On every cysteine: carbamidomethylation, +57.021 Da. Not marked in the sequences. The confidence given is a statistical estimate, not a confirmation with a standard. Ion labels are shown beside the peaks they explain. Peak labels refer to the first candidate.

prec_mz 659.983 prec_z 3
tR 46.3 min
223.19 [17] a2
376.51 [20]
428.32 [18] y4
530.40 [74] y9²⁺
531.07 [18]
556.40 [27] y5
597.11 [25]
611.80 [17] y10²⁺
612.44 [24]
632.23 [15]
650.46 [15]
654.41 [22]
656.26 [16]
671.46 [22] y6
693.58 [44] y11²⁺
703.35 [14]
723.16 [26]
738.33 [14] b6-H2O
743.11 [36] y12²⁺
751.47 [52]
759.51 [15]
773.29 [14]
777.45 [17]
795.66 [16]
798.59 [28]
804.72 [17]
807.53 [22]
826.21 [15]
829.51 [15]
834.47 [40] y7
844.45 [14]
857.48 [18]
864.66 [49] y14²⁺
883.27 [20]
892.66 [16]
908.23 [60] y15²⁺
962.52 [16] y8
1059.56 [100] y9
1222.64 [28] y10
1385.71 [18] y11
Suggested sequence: YSDQVYYPKYDQPVGR [99%]
Chemical formula: C91H128N22O28
Explained intensity: 55%
Bonds covered: 11 of 15
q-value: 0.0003
Source protein: Major prion protein homolog (LOC110075183, A0A6J0T6X8)

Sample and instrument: Origin (species): Pogona vitticeps. Peptides were produced with trypsin as the protease. The measurements were made on Orbitrap Fusion Lumos. Fragments were measured at unit resolution, so match them within 0.5 m/z.